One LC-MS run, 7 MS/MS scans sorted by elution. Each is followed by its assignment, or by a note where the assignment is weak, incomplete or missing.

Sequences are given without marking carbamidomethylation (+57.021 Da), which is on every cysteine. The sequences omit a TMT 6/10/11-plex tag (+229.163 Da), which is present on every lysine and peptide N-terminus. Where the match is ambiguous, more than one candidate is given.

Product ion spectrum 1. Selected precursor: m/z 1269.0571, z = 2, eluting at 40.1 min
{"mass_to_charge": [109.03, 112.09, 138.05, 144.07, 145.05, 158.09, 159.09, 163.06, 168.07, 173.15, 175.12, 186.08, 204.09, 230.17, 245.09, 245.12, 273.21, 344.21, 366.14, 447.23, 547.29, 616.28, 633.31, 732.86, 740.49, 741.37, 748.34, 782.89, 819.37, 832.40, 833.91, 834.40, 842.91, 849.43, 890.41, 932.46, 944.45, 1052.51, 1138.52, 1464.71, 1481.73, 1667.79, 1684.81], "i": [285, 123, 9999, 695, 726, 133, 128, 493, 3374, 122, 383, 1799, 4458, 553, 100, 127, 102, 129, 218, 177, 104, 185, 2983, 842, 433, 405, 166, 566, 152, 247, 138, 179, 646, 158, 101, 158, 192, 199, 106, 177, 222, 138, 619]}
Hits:
- N(+1054.37)FTAADWGQSR via the M+1 peak (prob. 90%)
Modified residues: an N-glycan of composition HexNAc2Hex4 on N1
Monoisotopic mass: 2535.0962 Da
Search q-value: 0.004
Source protein: Collagen alpha-1(VI) chain (COL6A1, P12109)
Organism: Homo sapiens
Neutral mass: 2536.100 Da (M+1 peak)
Assignments: 138.05 ox HexNAc fragment | 204.09 ox HexNAc | 168.07 ox HexNAc-2H2O | 633.31 y5+ | 186.08 ox HexNAc-H2O | 144.07 ox HexNAc fragment | 842.91 Y1++ | 1684.81 Y1+ | 230.17 whole tag | 741.37 Y0++ | 175.12 y1+ | 832.40 b6-NH3+ | 1481.73 Y0+ | 366.14 ox HexHexNAc | 944.45 Y2++ | 616.28 y5-NH3+ | 447.23 y4+ | 748.34 y6+ | 849.43 b6+ | 819.37 y7+ | 158.09 y1-NH3+ | 344.21 b1+ | 159.09 W immonium | 245.12 y2-NH3+ | 112.09 R-NH3 immonium | 1138.52 y10+ | 890.41 y8+

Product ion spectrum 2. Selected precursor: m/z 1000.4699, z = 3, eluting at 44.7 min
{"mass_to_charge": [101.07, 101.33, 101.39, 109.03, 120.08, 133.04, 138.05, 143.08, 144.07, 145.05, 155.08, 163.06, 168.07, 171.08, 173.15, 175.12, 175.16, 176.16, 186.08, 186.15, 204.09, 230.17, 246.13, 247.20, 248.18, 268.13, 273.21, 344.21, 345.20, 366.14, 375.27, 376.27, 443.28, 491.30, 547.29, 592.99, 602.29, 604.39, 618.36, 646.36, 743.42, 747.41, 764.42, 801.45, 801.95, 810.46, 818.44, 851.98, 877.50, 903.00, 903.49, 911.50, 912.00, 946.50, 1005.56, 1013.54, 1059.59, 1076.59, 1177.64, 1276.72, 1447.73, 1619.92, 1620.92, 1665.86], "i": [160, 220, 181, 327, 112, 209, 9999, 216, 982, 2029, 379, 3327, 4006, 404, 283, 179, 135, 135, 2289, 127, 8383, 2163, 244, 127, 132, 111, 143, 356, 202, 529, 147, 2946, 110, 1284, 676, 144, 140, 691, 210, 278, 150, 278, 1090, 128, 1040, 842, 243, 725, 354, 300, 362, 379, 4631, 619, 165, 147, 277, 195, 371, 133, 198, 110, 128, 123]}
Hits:
- N(+1378.48)VTAQICIDK via the M+1 peak (prob. 90%)
Modified residues: an N-glycan of composition HexNAc2Hex6 on N1
Monoisotopic mass: 2997.3875 Da
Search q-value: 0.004
Source protein: Collagen alpha-1(VI) chain (COL6A1, P12109)
Organism: Homo sapiens
Neutral mass: 2998.388 Da (M+1 peak)
Assignments: 138.05 ox HexNAc fragment | 204.09 ox HexNAc | 912.00 Y1++ | 168.07 ox HexNAc-2H2O | 376.27 y1+ | 186.08 ox HexNAc-H2O | 230.17 whole tag | 491.30 y2+ | 764.42 y4+ | 144.07 ox HexNAc fragment | 810.46 Y0++ | 604.39 y3+ | 366.14 ox HexHexNAc | 1177.64 y8+ | 344.21 b1+ | 877.50 y5+ | 133.04 C(cam) immonium | 1076.59 y7+ | 1005.56 y6+ | 101.07 Q immonium | 743.42 b5+ | 1013.54 Y2++ | 1276.72 y9+ | 1620.92 Y0+ 13C | 1619.92 Y0+ | 443.28 b2+

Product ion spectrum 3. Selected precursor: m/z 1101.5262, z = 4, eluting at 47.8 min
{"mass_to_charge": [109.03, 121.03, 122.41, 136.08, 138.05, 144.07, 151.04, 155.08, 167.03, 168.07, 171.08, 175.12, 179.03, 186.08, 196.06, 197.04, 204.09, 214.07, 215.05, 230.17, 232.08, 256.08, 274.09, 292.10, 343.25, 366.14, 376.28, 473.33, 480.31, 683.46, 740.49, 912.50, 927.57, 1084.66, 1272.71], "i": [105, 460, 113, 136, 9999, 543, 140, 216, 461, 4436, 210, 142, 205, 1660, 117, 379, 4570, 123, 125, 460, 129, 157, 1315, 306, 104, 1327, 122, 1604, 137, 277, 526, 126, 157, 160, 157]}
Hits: no peptide assigned
Neutral mass: 4402.076 Da

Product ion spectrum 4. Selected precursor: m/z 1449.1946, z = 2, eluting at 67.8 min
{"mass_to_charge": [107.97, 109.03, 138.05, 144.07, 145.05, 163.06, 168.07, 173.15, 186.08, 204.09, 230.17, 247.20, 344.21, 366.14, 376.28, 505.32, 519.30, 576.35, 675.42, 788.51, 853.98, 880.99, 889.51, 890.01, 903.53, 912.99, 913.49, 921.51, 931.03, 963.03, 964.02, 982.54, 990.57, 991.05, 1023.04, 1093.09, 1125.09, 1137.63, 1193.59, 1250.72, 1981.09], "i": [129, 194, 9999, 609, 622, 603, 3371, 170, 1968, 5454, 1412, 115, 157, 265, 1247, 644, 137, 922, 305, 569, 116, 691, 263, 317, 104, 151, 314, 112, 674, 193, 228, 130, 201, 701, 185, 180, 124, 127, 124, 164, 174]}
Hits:
- N(+1054.37)M(+15.99)TLFSDLVAEK via the M+1 peak (prob. 90%)
Modified residues: an N-glycan of composition HexNAc2Hex4 on N1 and oxidation on M2
Monoisotopic mass: 2895.3711 Da
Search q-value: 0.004
Source protein: Collagen alpha-2(VI) chain (COL6A2, P12110)
Organism: Homo sapiens
Neutral mass: 2896.375 Da (M+1 peak)
Assignments: 138.05 ox HexNAc fragment | 204.09 ox HexNAc | 168.07 ox HexNAc-2H2O | 186.08 ox HexNAc-H2O | 230.17 whole tag | 376.28 y1+ | 576.35 y3+ | 505.32 y2+ | 144.07 ox HexNAc fragment | 788.51 y5+ | 675.42 y4+ | 366.14 ox HexHexNAc | 990.57 y7+ | 1023.04 Y1++ | 1250.72 y9+ | 344.21 b1+ | 1137.63 y8+ | 921.51 Y0++ | 903.53 y6+

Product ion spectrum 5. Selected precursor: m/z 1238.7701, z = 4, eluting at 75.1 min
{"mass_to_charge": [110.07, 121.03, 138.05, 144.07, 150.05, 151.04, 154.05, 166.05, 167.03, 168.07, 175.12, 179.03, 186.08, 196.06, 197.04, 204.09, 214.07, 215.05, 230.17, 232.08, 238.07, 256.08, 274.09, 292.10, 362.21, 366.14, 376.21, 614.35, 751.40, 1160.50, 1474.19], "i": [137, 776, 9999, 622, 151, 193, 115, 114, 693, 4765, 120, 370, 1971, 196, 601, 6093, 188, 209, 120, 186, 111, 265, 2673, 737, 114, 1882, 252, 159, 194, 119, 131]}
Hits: no peptide assigned
Neutral mass: 4951.051 Da

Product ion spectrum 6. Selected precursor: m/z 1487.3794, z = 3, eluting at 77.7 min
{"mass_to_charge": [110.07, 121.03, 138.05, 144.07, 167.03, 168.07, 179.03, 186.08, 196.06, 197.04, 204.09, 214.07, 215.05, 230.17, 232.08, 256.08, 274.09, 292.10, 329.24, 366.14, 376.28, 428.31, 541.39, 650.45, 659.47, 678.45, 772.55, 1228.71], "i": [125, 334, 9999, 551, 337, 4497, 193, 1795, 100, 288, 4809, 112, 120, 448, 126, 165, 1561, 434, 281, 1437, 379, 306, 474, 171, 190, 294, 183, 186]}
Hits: not identified
Neutral mass: 4459.116 Da

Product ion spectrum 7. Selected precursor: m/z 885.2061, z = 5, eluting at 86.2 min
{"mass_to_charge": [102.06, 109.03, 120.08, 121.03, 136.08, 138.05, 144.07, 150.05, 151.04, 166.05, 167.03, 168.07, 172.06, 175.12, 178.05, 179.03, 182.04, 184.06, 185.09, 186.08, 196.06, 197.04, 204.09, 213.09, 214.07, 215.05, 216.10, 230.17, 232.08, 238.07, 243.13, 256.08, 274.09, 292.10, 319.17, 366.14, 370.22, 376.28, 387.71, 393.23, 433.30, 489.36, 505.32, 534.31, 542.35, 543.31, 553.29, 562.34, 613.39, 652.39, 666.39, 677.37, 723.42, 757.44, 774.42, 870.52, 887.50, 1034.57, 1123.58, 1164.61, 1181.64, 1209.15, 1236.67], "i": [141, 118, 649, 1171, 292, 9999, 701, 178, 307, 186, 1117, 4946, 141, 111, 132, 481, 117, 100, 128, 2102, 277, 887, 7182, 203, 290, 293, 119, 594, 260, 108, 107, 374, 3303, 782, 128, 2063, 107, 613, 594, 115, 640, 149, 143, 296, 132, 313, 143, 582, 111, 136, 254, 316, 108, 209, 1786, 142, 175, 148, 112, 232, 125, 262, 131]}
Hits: unidentified
Neutral mass: 4420.994 Da

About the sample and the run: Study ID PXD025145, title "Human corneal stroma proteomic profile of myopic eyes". The sample analysed here came from Homo sapiens. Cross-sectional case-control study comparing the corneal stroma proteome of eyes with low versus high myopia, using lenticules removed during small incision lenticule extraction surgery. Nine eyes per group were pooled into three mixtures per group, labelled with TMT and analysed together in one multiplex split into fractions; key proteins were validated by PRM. The sample: run type: fraction series; material: corneal stroma tissue (surgical lenticule); clinical group: myopia; tmt channels: low myopia (3 pools) and high myopia (3 pools); fraction: fraction 8. Proteins were digested with trypsin. Which instrument and fragmentation? Q Exactive and HCD.